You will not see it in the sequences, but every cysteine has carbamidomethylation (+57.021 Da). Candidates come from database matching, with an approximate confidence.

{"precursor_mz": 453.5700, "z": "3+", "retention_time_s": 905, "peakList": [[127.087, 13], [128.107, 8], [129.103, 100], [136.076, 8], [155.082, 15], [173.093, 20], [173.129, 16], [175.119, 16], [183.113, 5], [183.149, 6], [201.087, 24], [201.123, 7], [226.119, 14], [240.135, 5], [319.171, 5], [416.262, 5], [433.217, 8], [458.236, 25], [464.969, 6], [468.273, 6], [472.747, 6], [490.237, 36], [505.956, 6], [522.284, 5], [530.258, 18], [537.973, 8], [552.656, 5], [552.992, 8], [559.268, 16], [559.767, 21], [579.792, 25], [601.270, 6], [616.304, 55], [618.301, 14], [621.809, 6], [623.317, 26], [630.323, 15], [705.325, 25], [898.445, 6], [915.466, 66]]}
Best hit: VTDKPLSQGNSGR
How sure: confident, 99%
PTMs: none
Error: -5.0 ppm
Cleavages seen: 10 of 12
Organism: Homo sapiens
Identified fragments: 915.466 -> y9 | 490.237 -> y5 | 458.236 -> y9++ | 579.792 -> y11++ | 705.325 -> y7 | 175.119 -> y1 | 173.129 -> a2 | 630.323 -> y12++ | 618.301 -> y6 | 433.217 -> y4 | 201.123 -> b2 | 898.445 -> y9-NH3 | 621.809 -> y12-NH3++ | 601.270 -> y6-NH3 | 319.171 -> y3 | 522.284 -> y10++ | 183.113 -> b2-H2O

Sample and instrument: Sample origin: Homo sapiens. How were the ions fragmented? By HCD.